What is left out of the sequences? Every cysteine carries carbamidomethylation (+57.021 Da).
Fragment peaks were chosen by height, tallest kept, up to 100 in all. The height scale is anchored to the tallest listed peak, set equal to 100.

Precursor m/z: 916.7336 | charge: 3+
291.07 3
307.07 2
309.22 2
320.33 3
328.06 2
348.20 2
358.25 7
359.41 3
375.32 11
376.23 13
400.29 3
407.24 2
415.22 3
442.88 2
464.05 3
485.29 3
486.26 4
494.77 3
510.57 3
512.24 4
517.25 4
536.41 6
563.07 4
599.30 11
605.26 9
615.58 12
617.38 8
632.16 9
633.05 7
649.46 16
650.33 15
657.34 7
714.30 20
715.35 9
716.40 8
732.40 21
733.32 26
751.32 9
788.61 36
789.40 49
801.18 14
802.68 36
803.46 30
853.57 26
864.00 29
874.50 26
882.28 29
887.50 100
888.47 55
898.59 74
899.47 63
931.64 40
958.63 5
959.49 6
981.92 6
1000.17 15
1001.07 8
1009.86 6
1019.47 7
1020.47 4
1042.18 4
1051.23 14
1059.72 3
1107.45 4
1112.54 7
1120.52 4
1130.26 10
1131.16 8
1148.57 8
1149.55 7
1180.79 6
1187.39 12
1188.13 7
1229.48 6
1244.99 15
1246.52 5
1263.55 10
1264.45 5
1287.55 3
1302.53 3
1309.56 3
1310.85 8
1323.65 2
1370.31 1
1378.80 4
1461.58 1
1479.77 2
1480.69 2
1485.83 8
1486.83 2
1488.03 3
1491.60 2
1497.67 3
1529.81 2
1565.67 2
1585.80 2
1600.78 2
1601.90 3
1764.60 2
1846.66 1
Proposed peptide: KYDEITHPPSTTDDENGDKNDN(+0.98)GGK [0.75]; alternatively KYDEITHPPSTTDDENGDKN(+0.98)DNGGK [0.20]
The fragments leave the site open.
Source protein: SWI/SNF complex subunit SWI3 (SWI3, P32591); Protein positions: 463-487; Organism: Saccharomyces cerevisiae; Precursor neutral mass: 2747.179 Da
Annotated peaks for the first candidate:
376.23  y4
407.24  b3
536.41  b4
605.26  y6
615.58  b16(3+) or y18-H2O(3+)
632.16  y12(2+) or b5-NH3
649.46  b5
732.40  b6-H2O
733.32  y7
801.18  b14(2+)
887.50  b7
888.47  b7 iso1
931.64  y18(2+)
1000.17  y19(2+)
1019.47  y10
1020.47  y10 iso1
1148.57  y11
1149.55  y11 iso1
1187.39  b21(2+)
1244.99  b22(2+)
1246.52  y12-NH3
1263.55  y12
1264.45  y12 iso1
1310.85  y24(2+)
1479.77  y14
1480.69  y14 iso1
1485.83  b13
1486.83  b13 iso1
1600.78  b14
1601.90  b14 iso1

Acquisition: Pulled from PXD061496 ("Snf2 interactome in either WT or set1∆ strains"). The sample originates from Saccharomyces cerevisiae. Peptides were produced with trypsin as the protease. Measurements were performed with Orbitrap Fusion as the instrument. Fragments were measured at unit resolution, so match them within 0.5 m/z.